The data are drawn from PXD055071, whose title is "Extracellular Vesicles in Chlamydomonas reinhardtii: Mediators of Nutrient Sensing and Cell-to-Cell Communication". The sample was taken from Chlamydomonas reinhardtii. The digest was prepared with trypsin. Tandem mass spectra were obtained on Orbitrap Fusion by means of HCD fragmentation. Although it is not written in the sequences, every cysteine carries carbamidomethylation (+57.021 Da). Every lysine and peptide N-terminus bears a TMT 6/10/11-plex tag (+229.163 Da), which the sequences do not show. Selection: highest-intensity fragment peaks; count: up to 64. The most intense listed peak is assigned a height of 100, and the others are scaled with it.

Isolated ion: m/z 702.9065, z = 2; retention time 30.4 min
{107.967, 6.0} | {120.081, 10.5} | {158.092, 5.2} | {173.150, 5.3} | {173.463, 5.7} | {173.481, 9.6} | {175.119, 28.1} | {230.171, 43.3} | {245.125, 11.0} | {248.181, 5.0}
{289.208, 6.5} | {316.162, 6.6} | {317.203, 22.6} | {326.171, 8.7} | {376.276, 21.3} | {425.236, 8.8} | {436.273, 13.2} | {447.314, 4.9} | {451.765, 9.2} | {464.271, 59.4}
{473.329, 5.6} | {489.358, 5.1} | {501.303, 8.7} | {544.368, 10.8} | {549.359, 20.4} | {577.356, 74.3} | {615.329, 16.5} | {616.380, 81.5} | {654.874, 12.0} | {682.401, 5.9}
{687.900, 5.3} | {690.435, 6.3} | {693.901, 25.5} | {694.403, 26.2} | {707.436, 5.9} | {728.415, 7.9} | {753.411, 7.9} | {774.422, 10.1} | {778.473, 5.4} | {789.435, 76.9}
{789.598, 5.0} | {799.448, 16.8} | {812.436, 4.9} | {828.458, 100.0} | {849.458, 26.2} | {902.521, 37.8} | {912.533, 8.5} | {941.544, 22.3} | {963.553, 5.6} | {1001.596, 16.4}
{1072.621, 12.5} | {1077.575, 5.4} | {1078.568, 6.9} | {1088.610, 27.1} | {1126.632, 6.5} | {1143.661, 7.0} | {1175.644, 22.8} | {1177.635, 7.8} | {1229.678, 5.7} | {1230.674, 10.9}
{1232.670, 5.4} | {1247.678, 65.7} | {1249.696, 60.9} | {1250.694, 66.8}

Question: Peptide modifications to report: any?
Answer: No modification to report.

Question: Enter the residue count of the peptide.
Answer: Length: 11 residues.

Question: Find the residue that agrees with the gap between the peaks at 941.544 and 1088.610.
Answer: Here the gap is 147.066, a match for phenylalanine (F) with its residue mass of 147.068.

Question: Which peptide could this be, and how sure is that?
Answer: SFIPDLVAASR
Match probability: 0.99

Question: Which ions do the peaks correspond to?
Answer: imm(F) (120.081) | y1-NH3 (158.092) | y1 (175.119) | tag ion (230.171) | y2-NH3 (245.125) | a1 (289.208) | y3-NH3 (316.162) | b1 (317.203) | internal IPD (326.171) | a2 (436.273) | b2 (464.271) | a3 (549.359) | b3 (577.356) | y6 (616.380) | precursor-H2O++ (693.901) | precursor-H2O++ iso1 (694.403) | b5 (789.435) | y8 (828.458) | b6 (902.521) | y9 (941.544) | b7 (1001.596) | b8 (1072.621) | y10 (1088.610) | b9 (1143.661)

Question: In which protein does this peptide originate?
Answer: Uncharacterized protein (CHLRE_03g146487v5, A8J2W2), residues 139 to 149.

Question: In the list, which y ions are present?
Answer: y1, y6, y8, y9 and y10.

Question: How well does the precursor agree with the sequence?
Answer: That is an error of +0.6 ppm, since the calculated m/z is 702.9061.

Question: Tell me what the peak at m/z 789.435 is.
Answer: Assignment for m/z 789.435: b5, i.e. the first 5 residues (SFIPD), charge 1+.